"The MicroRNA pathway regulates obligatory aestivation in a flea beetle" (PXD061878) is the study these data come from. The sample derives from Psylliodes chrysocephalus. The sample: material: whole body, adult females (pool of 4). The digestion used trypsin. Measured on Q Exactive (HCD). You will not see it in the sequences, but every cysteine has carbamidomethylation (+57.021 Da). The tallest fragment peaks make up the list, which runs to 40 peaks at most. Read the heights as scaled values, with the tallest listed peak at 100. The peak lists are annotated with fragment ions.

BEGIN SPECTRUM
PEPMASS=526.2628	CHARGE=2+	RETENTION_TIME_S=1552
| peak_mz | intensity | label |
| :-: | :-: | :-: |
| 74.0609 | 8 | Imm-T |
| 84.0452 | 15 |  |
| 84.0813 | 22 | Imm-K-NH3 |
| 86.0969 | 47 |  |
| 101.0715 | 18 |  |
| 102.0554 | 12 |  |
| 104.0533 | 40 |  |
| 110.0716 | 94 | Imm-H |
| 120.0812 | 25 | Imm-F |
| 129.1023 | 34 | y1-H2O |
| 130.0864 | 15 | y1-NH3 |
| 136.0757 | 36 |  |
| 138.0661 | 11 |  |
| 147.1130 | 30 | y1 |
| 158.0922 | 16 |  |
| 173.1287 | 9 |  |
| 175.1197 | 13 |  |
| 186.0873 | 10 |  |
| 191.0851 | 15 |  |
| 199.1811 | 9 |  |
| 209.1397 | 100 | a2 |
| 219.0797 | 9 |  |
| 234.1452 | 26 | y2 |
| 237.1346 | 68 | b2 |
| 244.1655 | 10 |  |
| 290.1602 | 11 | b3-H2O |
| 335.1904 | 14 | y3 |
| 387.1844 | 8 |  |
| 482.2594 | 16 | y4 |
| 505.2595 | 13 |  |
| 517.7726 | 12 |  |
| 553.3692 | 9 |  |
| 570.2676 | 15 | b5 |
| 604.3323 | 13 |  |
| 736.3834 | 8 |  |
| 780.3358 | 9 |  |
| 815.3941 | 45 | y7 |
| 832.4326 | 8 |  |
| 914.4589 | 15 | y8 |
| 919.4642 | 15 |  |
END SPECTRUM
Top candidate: HVAFDFTSK (0.99)
Molecular formula: C49H70N12O14
Theoretical neutral mass: 1050.5134 Da
Precursor mass error: -2.3 ppm
Explained intensity: 60%
Source protein: Lethal giant larvae homologue 2 domain-containing protein (PSYICH_LOCUS2195, A0A9P0CJZ5)
Neutral mass: 1050.511 Da
Order not shown by the fragments: A3-D5